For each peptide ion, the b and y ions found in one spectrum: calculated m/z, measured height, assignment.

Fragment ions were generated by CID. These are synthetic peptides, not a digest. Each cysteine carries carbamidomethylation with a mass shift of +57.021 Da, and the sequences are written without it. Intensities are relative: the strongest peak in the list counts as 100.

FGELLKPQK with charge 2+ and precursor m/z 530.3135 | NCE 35
205.097 28.0 "b2"
275.171 3.0 "y2"
334.140 55.0 "b3"
363.747 8.0 "y6 2+"
372.224 81.0 "y3"
428.269 33.0 "y7 2+"
447.224 41.0 "b4"
456.779 67.0 "y8 2+"
500.319 84.0 "y4"
560.308 34.0 "b5"
613.403 100.0 "y5"
688.403 10.0 "b6"
726.487 67.0 "y6"
785.456 4.0 "b7"
855.530 15.0 "y7"
912.551 14.0 "y8"
913.514 39.0 "b8"

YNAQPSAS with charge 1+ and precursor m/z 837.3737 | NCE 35
278.114 19.0 "b2"
349.151 21.0 "b3"
361.172 90.0 "y4"
477.209 82.0 "b4"
489.230 12.0 "y5"
560.267 7.0 "y6"
574.262 5.0 "b5"
661.294 10.0 "b6"
732.331 100.0 "b7"

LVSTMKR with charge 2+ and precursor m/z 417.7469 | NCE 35
175.119 6.1 "y1"
213.160 7.1 "b2"
300.192 39.4 "b3"
303.214 3.0 "y2"
361.205 44.4 "y6 2+"
401.239 44.4 "b4"
434.254 1.0 "y3"
535.302 100.0 "y4"
622.334 3.0 "y5"
660.375 1.0 "b6"
721.403 4.0 "y6"

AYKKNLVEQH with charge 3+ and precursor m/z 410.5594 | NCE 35
156.077 45.1 "y1"
207.093 68.6 "y3 2+"
235.108 15.7 "b2"
256.627 3.9 "y4 2+"
284.135 7.8 "y2"
303.174 5.9 "b5 2+"
313.169 3.9 "y5 2+"
359.716 17.7 "b6 2+"
363.203 3.9 "b3"
370.190 3.9 "y6 2+"
413.178 2.0 "y3"
434.238 15.7 "y7 2+"
473.771 7.8 "b8 2+"
491.298 9.8 "b4"
498.285 100.0 "y8 2+"
512.246 43.1 "y4"
537.801 21.6 "b9 2+"
579.817 21.6 "y9 2+"
605.341 5.9 "b5"
625.330 7.8 "y5"
718.425 5.9 "b6"
739.373 5.9 "y6"
867.468 2.0 "y7"